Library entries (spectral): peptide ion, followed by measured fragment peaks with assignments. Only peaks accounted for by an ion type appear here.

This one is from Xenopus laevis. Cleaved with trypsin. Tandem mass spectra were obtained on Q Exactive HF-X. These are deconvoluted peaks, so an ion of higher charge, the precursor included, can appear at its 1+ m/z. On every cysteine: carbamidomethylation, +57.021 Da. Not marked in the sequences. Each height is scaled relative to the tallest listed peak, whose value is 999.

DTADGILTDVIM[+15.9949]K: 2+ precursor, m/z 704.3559
129.102,670 <y1-H2O>
147.113,317 <y1>
189.087,355 <a2>
199.071,729 <b2-H2O>
217.082,690 <b2>
244.092,248 <int(ADG)>
270.108,881 <b3-H2O>
284.197,999 <int(GIL)>
288.118,174 <b3>
294.147,491 <y2>
403.148,217 <b4>
407.232,194 <y3>
460.168,312 <b5>
506.301,172 <y4>
621.328,175 <y5>
658.378,268 <y6-CH4SO>
722.376,514 <y6>
771.460,713 <y7-CH4SO>
835.458,862 <y7>
1005.565,207 <y9>
1056.591,180 <y10-CH4SO>
1120.591,177 <y10>
How sure: confident

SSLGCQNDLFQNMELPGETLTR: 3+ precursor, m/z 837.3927
101.071,29 <Q immonium>
102.055,27 <E immonium>
104.053,42 <M immonium>
120.081,136 <F immonium>
133.044,15 <C(cam) immonium>
175.119,29 <y1>
215.139,27 <int(TL)>
243.110,38 <int(QN)>
243.134,16 <int(EL)>
246.091,27 <int(NM)>
276.134,29 <int(FQ)>
385.172,18 <int(PGET)>
490.299,53 <y4>
676.359,41 <y6>
685.844,15 <y12-H2O++>
756.390,19 <y7-NH3>
773.414,999 <y7>
779.369,23 <y20+++>
862.337,27 <b8>
886.499,148 <y8>
957.411,30 <b9-H2O>
975.420,46 <b9>
1015.545,200 <y9>
1122.495,37 <b10>
1146.576,16 <y10>
1260.628,81 <y11>
How sure: confident

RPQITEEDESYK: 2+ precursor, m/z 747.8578
102.055,17 <E immonium>
129.102,61 <y1-H2O>
130.086,62 <y1-NH3>
136.076,136 <Y immonium>
147.113,106 <y1>
292.166,11 <y2-H2O>
310.176,69 <y2>
397.208,48 <y3>
485.234,14 <b8++>
495.302,12 <b4>
508.240,10 <y4-H2O>
526.251,53 <y4>
641.279,11 <y5>
725.393,25 <b6>
854.439,38 <b7>
969.462,124 <b8>
1098.507,79 <b9>
1157.544,21 <a10>
1167.523,71 <b10-H2O>
1185.537,110 <b10>
1320.608,51 <a11>
1338.608,16 <y11>
1348.603,58 <b11>
1494.705,999 <parent>
How sure: confident

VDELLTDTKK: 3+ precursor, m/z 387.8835
102.055,133 <E immonium>
129.102,999 <y1-H2O>
130.086,168 <y1-NH3>
147.113,380 <y1>
187.108,176 <a2>
215.103,240 <b2>
275.207,165 <y2>
344.145,186 <b3>
358.160,218 <int(DEL)>
376.255,281 <y3>
446.224,56 <int(TDTK)>
491.282,203 <y4>
574.317,84 <y5-H2O>
592.330,812 <y5>
687.404,123 <y6-H2O>
705.414,634 <y6>
818.497,272 <y7>
How sure: confident